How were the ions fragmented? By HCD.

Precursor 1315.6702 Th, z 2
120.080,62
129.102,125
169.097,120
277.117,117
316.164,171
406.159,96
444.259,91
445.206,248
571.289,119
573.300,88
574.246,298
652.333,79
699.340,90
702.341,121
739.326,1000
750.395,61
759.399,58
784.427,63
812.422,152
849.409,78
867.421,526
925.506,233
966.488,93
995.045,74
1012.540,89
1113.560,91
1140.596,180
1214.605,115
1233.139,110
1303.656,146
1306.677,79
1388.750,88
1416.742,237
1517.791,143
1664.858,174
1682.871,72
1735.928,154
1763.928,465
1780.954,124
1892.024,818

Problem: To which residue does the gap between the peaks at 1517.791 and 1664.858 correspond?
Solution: Delta = 147.067; match: phenylalanine (F) (residue mass 147.068).

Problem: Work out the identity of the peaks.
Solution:
y6: 739.326
y7 +K: 867.421
y8 +V: 966.488
y9 +F: 1113.560
y10 +T: 1214.605
b6: 699.340
b7 +I: 812.422
b8 +L: 925.506
b9 +S: 1012.540
b10 +Q: 1140.596
b11 +Y: 1303.656
b11²⁺: 652.333
b12 +I: 1416.742
b13 +T: 1517.791
b13²⁺: 759.399
b14 +F: 1664.858
b15 +V: 1763.928
b16 +K: 1892.024
b17²⁺ +P: 995.045
b21²⁺: 1233.139
y2-H2O: 277.117
y3-H2O: 406.159
y7-H2O: 849.409
b13-H2O²⁺: 750.395
a7: 784.427
a12: 1388.750
a15: 1735.928
prec-H2O²⁺: 1306.677
int. PA: 169.097
int. PAF: 316.164
int. KPAF: 444.259
int. PAFE: 445.206
int. PAFEE: 574.246
imm. F: 120.080

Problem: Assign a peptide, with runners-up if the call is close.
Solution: GRDLEQILSQYITFVKPAFEEF (0.99)

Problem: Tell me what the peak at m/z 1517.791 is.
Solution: m/z 1517.791 = b13; the first 13 residues (GRDLEQILSQYIT), charge 1+.

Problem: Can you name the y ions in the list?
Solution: y6, y7, y8, y9 and y10.